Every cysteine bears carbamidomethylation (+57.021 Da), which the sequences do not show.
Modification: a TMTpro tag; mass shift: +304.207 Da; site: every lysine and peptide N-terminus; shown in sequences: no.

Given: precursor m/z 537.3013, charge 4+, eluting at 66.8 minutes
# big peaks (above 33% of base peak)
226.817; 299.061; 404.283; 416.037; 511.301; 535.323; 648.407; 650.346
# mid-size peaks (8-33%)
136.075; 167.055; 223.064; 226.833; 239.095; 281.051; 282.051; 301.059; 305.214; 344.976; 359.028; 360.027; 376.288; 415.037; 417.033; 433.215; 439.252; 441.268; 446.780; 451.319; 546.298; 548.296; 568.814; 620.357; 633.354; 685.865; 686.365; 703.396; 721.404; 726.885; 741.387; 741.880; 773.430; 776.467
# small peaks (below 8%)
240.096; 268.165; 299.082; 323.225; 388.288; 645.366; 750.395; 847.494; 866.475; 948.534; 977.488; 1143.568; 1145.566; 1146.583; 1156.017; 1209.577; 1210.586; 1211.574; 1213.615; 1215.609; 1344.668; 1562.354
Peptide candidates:
- VMLQAYDEGRLDK [99%]
Chemical formula: C82[13C]14H158N20[15N]4O28S | Theoretical neutral mass: 2145.1749 Da | Explained intensity: 40% | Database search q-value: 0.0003 | Neutral mass: 2145.176 Da
What each peak is: 451.32: y1+; 446.78: y5++; 511.30: y6++; 568.81: y7++; 650.35: y8++; 685.87: y9++; 404.28: b1+; 535.32: b2+; 648.41: b3+; 776.47: b4+; 847.49: b5+; 741.39: y10-NH3++; 376.29: a1+; 136.08: Y immonium; 305.21: cleaved tag; 686.37: y9++ iso1

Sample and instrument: Cleavage enzyme: trypsin. Acquisition instrument: Orbitrap Fusion Lumos.